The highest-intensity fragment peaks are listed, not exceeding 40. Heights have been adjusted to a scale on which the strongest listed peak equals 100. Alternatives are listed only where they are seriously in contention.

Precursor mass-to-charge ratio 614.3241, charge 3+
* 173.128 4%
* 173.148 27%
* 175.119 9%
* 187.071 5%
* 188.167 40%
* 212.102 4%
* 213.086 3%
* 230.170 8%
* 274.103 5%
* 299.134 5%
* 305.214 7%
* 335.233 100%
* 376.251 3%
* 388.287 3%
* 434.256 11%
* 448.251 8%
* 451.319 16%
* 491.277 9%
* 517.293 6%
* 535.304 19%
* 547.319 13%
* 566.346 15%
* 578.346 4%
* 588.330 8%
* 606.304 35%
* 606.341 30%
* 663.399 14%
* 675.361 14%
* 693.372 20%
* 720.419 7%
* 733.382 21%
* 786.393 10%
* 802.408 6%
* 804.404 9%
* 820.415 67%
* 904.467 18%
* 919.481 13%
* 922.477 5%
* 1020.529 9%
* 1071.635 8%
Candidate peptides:
1. (+304.21)-ETASQTVSGEVSSVR - 99%
PTMs: a TMTpro tag on the N-terminus
Chemical formula: C69[13C]7H130N20[15N]2O30
Calculated mass: 1839.9499 Da
Precursor error: +0.3 ppm
Intensity explained: 50%
Protein match: Serine/threonine-protein phosphatase 4 regulatory subunit 2 (Ppp4r2, Q0VGB7)
Position in protein: 258-272
Taxon: Mus musculus
Neutral mass: 1839.950 Da
Assigned peaks: 820.42 (y8) | 606.34 (b3) | 733.38 (y7) | 693.37 (b4) | 535.30 (b2) | 904.47 (b6-18) | 675.36 (b4-18) | 919.48 (y9) | 547.32 (y5) | 434.26 (b1) | 1020.53 (y10) | 804.40 (b5-17) | 175.12 (y1) | 588.33 (b3-18) | 448.25 (y4) | 305.21 (tag ion) | 517.29 (b2-18) | 802.41 (y8-18) | 274.10 (internal-SGE) | 922.48 (b6) | 187.07 (internal-GE) | 578.35 (a3)

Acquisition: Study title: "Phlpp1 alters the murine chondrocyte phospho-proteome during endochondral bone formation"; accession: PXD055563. Sampled organism(s): Mus musculus. The sample: material: chondrocytes; extract: total protein (unenriched); fraction: 12. Protease for the digest: trypsin. Instrument = Orbitrap Fusion Lumos.